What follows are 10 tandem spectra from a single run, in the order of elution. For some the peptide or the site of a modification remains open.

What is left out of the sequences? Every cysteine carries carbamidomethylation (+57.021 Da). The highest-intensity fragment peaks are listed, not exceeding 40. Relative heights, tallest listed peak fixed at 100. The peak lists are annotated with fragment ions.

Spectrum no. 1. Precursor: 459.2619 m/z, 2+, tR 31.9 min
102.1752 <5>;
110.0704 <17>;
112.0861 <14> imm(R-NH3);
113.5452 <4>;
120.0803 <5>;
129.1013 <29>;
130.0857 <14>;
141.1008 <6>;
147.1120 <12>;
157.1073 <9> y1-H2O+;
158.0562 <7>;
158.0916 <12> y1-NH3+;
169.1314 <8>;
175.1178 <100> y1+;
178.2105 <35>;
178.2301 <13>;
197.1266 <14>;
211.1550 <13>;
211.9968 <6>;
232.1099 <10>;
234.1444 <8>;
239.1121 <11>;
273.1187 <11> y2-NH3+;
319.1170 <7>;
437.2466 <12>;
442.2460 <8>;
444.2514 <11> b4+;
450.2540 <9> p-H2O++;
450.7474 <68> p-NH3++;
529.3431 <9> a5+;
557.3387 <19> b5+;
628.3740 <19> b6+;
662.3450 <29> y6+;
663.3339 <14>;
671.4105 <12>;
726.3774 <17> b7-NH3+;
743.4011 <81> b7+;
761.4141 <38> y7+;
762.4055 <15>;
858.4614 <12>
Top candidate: RVTSIADR (prob. 95%)
Molecular formula: C37H68N14O13
Calculated monoisotopic mass: 916.5090 Da
Precursor mass error: +0.2 ppm
Stretches of unproven order: T3-S4

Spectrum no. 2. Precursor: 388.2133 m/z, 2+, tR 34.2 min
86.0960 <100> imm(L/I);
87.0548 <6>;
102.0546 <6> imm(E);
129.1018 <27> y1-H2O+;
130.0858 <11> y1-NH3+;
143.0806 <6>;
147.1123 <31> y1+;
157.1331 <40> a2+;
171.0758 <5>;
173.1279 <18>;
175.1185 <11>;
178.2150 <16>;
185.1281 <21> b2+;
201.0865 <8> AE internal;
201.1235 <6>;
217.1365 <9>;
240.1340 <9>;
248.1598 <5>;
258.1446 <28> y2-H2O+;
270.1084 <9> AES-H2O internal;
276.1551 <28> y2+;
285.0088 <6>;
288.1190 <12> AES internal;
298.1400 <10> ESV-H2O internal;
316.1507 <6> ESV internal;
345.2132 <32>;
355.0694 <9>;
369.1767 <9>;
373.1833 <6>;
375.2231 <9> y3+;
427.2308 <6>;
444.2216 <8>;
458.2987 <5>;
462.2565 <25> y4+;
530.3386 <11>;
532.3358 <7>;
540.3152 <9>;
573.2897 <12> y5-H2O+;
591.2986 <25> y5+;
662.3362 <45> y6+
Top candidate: LAESVEK (prob. 98%)
Molecular formula: C33H58N8O13
Calculated monoisotopic mass: 774.4123 Da
Precursor mass error: -0.4 ppm
Protein: FACT complex subunit SPT16 (SUPT16H, Q9Y5B9)
Position in protein: 217-223
Stretches of unproven order: none

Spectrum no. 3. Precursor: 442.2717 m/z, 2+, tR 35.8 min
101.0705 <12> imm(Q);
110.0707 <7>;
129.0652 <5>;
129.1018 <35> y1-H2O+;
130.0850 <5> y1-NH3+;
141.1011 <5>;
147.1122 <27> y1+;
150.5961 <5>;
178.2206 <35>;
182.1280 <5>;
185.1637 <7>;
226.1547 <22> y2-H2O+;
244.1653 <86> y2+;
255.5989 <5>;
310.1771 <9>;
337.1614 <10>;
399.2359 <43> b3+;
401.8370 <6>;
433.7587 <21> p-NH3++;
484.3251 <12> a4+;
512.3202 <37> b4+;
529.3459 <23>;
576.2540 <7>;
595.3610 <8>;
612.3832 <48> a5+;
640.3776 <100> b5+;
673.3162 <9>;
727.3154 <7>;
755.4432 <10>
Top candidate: RIEIQPK (prob. 65%) / other (prob. 35%)

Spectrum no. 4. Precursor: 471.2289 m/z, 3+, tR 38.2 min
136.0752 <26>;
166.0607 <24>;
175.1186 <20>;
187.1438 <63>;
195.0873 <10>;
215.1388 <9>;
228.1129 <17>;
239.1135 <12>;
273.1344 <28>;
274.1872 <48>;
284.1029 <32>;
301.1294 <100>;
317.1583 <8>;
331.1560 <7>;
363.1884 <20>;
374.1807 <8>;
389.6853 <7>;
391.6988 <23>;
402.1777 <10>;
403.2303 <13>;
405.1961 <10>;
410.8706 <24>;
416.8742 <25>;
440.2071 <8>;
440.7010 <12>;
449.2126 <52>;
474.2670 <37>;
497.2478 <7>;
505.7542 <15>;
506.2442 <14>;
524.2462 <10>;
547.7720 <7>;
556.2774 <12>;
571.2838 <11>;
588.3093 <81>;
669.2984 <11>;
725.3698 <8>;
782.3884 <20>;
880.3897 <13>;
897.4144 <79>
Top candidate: unknown

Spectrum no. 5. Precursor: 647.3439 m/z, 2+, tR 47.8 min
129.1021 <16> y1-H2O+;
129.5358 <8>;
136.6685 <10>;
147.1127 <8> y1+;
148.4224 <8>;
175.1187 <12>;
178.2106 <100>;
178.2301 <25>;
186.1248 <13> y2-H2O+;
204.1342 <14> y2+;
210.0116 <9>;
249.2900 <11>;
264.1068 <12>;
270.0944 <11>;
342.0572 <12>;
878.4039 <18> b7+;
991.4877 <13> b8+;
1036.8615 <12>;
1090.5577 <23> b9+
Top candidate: SRYEQVDLVGK (prob. 90%)
Molecular formula: C56H92N16O19
Calculated monoisotopic mass: 1292.6725 Da
Precursor mass error: +0.6 ppm
Protein: ATP-dependent RNA helicase DDX50 (DDX50, Q9BQ39)
Position in protein: 343-353
Stretches of unproven order: S1-D7

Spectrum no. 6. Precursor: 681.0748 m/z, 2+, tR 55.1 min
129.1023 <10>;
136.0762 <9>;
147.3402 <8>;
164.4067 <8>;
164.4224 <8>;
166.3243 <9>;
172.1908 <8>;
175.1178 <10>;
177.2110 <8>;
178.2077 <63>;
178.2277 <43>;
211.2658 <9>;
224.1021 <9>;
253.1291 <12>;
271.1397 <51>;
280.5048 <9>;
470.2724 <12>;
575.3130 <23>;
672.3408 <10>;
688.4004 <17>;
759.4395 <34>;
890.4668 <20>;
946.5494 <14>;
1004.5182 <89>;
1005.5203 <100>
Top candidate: no reliable match

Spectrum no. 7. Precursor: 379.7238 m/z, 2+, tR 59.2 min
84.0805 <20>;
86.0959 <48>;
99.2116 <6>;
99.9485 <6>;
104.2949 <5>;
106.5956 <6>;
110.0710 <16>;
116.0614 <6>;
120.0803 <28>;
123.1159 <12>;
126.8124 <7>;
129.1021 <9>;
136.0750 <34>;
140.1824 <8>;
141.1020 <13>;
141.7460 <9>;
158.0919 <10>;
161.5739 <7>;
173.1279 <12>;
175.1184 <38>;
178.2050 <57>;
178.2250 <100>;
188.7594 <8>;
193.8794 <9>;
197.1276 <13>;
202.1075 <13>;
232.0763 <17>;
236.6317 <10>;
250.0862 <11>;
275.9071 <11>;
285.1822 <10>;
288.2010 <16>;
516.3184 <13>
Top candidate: unknown

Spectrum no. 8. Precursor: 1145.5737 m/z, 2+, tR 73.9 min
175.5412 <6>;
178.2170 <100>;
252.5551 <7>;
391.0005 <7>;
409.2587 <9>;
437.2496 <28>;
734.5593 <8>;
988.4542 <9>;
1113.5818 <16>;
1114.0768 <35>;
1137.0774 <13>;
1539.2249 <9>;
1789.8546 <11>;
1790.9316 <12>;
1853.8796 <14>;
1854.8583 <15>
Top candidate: unassigned

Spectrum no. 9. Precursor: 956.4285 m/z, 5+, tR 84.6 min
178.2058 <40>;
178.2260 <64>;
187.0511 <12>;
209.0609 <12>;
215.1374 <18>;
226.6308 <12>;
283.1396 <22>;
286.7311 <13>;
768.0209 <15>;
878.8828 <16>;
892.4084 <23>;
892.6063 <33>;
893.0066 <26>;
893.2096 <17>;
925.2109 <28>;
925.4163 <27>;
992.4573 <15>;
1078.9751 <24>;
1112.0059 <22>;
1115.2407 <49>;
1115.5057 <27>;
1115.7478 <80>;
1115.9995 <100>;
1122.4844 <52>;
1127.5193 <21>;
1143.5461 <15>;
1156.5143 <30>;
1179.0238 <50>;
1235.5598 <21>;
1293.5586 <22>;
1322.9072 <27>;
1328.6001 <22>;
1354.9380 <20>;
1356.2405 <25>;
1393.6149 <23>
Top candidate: none found

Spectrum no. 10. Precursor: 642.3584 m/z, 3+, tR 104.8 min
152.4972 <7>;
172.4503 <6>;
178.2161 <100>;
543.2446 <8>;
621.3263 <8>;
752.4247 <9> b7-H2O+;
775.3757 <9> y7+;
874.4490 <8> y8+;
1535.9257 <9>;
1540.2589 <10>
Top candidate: QLSQSLLPAIVELAEDAK (prob. 60%) / other (prob. 40%)

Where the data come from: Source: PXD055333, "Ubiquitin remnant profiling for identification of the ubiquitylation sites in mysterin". Species of origin: Homo sapiens. Sample conditions: strain: HEK293T; material: cells; genotype: mysterin RING finger and ATPase mutant (H4014N/K2426A/K2775A) overexpression; extract: K-ε-GG ubiquitin remnant peptide enrichment. Digest: trypsin. MS2 spectra: HCD, acquired on Orbitrap Fusion Lumos.